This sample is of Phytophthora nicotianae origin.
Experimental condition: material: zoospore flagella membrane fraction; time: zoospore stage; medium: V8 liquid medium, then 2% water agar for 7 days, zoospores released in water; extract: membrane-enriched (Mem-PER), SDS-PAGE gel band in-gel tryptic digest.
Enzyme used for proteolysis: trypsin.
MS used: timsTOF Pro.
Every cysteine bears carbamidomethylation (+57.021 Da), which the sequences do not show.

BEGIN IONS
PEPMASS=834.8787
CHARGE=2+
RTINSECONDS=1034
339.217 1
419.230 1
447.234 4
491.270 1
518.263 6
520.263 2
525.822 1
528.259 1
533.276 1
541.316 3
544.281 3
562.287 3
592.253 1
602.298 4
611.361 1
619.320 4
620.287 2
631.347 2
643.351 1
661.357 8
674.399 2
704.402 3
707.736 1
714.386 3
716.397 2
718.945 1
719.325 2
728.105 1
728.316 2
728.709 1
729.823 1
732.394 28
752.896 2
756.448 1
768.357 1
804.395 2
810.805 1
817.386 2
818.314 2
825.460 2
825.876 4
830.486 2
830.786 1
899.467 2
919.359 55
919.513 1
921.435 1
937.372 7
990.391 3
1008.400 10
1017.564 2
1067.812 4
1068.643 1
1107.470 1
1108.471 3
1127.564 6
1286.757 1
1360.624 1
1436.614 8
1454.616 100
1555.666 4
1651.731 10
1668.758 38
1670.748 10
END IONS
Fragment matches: 937.372 y7; 1008.400 y8 +A; 1107.470 y9 +V; 1454.616 y12 +PSY; 1555.666 y13 +T; 562.287 b5; 661.357 b6 +V; 732.394 b7 +A; 919.359 y7-H2O; 990.391 y8-H2O; 1436.614 y12-H2O; 544.281 b5-H2O; 643.351 b6-H2O; 714.386 b7-H2O; 704.402 a7; 825.876 prec-H2O^2+; 1668.758 prec; 518.263 int. PSYVA
Possible identities:
1. ITPSYVAW[Oxidation]DSNDER (35%)